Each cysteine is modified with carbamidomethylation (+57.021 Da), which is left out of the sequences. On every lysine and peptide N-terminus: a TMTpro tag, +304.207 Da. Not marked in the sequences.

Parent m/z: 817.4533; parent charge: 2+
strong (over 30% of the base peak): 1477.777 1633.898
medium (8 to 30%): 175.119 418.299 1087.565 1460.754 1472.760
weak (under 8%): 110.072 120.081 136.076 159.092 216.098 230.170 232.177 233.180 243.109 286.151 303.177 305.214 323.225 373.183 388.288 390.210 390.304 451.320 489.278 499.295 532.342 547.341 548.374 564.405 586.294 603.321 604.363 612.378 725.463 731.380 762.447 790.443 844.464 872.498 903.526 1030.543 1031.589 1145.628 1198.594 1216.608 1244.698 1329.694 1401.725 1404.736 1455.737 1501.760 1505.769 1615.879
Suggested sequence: LEGWLQNVSQR
How sure: confident
PTMs: only the fixed ones
Molecular formula: C66[13C]7H117N19[15N]2O21
Monoisotopic mass: 1632.8908 Da
Precursor mass error: +0.7 ppm
Intensity explained: 52%
Cleavages seen: 10 of 10
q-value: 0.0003
Protein match: Dystrophin-like (LOC103062955, A0A9F5MVI1)
Protein positions: 518-528
Organism: Python bivittatus
Observed mass: 1632.892 Da
Annotation: {"parent+": 1633.898, "y9+": 1087.565, "b1+": 418.299, "y1+": 175.119, "y10+": 1216.608, "cleaved tag": 305.214, "b5+": 903.526, "b4+": 790.443, "b2+": 547.341, "a1+": 390.304, "y7+": 844.464, "b7+": 1145.628, "b8+": 1244.698, "y3+": 390.210, "b3+": 604.363, "b6+": 1031.589, "a4+": 762.447, "y6+": 731.380, "y5+": 603.321, "y5-NH3+": 586.294, "y4+": 489.278, "y3-NH3+": 373.183, "y2-NH3+": 286.151, "y8+": 1030.543, "y2+": 303.177, "Imm-W": 159.092, "y10-H2O+": 1198.594}

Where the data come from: The sample was taken from Python bivittatus. Conditions of this sample: material: heart ventricle tissue; mixed: pooled feeding timepoints (TMT multiplex). Proteolysis: trypsin. Tandem mass spectra were obtained on Q Exactive HF-X. These are deconvoluted peaks, so an ion of higher charge, the precursor included, can appear at its 1+ m/z.